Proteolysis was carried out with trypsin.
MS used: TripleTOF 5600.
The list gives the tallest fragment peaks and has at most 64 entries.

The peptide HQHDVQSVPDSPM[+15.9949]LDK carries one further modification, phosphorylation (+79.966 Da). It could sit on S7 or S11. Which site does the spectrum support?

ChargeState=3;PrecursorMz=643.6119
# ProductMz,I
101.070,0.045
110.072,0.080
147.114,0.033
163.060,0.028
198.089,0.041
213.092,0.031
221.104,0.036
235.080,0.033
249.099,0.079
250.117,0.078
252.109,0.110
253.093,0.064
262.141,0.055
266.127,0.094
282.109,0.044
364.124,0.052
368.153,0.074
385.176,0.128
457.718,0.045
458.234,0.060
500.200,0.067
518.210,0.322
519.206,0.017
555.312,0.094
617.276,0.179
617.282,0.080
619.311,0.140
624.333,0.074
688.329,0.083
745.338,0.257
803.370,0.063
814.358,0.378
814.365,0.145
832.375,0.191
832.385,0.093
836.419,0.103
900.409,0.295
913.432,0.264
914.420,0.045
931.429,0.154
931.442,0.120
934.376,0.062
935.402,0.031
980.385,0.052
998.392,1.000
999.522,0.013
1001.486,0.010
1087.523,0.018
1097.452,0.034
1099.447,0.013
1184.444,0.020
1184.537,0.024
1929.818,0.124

The signal assigned to b7 at 832.375, b8 at 931.442 and y8 at 998.392 is compatible with S11 and not with S7. Result: site S11, HQHDVQSVPDS[+79.9663]PM[+15.9949]LDK.

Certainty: 0.99
Peaks accounted for: 101.070 (immonium Q); 110.072 (immonium H); 147.114 (y1); 249.099 (b2-17); 253.093 (internal HD); 262.141 (y2); 266.127 (b2); 385.176 (b3-18); 457.718 (b8-17^2); 500.200 (b4-18); 518.210 (b4); 555.312 (y5-64); 617.276 (b5); 619.311 (y5); 688.329 (y6-98); 745.338 (b6); 803.370 (y7-98); 814.358 (b7-18); 832.375 (b7); 900.409 (y8-98); 913.432 (b8-18); 914.420 (b8-17); 931.442 (b8); 980.385 (y8-18); 998.392 (y8); 1097.452 (y9)